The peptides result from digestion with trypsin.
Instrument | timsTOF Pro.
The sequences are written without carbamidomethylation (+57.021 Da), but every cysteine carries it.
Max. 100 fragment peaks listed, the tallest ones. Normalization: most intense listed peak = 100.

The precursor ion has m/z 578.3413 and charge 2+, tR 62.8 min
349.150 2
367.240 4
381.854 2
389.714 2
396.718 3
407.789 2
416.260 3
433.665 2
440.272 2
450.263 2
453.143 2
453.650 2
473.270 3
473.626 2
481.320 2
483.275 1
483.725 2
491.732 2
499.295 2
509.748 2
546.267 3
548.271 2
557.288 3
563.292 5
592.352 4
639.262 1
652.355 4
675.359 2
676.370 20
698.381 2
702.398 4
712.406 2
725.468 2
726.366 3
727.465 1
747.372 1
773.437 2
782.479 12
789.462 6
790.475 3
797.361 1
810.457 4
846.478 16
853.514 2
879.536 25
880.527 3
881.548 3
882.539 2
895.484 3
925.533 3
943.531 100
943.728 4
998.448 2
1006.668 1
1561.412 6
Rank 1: IVPGLLM(+15.99)GALR 0.99
PTMs: oxidation on M7 | Elemental formula: C52H94N14O13S | Mass error: -14.3 ppm | Matched intensity: 65% | Backbone bonds with an ion: 6 of 10 | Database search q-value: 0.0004 | Observed mass: 1154.668 Da | Residues the ladder does not order: I1-V2, G8-R11
Peaks accounted for: 367.240 -> b4+ | 416.260 -> y4+ | 499.295 -> y5-CH4SO+ | 546.267 -> y5-NH3+ | 563.292 -> y5+ | 676.370 -> y6+ | 782.479 -> y8-CH4SO+ | 789.462 -> y7+ | 846.478 -> y8+ | 879.536 -> y9-CH4SO+ | 943.531 -> y9+